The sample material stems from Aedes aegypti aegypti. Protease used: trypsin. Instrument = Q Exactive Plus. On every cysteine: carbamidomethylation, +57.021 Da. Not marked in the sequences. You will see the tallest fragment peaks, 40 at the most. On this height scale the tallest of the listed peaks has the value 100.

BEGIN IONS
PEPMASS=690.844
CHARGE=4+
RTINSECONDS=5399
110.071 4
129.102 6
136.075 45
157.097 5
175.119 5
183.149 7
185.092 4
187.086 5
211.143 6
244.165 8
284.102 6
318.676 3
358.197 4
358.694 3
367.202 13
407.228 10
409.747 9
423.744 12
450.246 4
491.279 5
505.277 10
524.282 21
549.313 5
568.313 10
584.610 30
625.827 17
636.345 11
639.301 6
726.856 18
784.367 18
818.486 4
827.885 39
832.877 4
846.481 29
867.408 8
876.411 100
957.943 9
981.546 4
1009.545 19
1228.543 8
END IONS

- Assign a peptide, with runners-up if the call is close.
  KPSHVSPLYPSDSDDRLNIDYSVR 99%

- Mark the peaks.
  175.119 -> y1, 524.282 -> y4, 568.313 -> y9^2, 625.827 -> y10^2, 726.856 -> y12^2, 784.367 -> y13^2, 827.885 -> y14^2, 876.411 -> y15^2, 584.610 -> y15^3, 957.943 -> y16^2, 157.097 -> b3^2, 450.246 -> b4, 549.313 -> b5, 636.345 -> b6, 318.676 -> b6^2, 367.202 -> b7^2, 846.481 -> b8, 423.744 -> b8^2, 1009.545 -> b9, 505.277 -> b9^2, 867.408 -> y15-18^2, 358.197 -> b7-18^2, 818.486 -> a8, 981.546 -> a9, 183.149 -> internal PL-28, 185.092 -> internal PS, 211.143 -> internal PL, 110.071 -> imm H, 136.075 -> imm Y